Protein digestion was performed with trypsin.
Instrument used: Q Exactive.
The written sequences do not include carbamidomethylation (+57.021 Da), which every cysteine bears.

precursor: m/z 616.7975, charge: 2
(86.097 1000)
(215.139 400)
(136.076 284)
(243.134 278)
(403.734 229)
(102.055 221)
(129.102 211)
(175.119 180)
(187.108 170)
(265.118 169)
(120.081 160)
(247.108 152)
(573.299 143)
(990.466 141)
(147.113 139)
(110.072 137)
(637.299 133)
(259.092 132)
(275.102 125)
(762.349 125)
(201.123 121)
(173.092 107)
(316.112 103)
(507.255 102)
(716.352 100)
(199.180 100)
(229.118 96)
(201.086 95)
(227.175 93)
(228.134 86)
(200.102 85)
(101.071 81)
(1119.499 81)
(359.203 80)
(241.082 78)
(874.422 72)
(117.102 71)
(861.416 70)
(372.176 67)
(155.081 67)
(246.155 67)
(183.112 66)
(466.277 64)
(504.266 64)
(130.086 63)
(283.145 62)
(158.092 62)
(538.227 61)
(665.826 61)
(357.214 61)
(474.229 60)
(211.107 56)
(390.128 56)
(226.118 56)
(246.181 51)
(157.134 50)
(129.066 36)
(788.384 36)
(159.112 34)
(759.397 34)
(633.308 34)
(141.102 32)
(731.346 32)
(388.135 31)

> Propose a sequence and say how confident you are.
IEEVEEEEVK
Reliability: 99%

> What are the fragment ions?
immonium L/I = 86.097 | immonium E = 102.055 | y1-H2O = 129.102 | y1-NH3 = 130.086 | y1 = 147.113 | a2 = 215.139 | b2 = 243.134 | y2 = 246.181 | y3-H2O = 357.214 | b3 = 372.176 | internal-EEE = 388.135 | y4 = 504.266 | y5 = 633.308 | y6 = 762.349 | y7 = 861.416 | y8 = 990.466 | y9 = 1119.499

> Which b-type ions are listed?
b2 and b3.

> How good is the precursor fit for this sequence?
A theoretical m/z of 616.7983 puts the error at -1.2 ppm.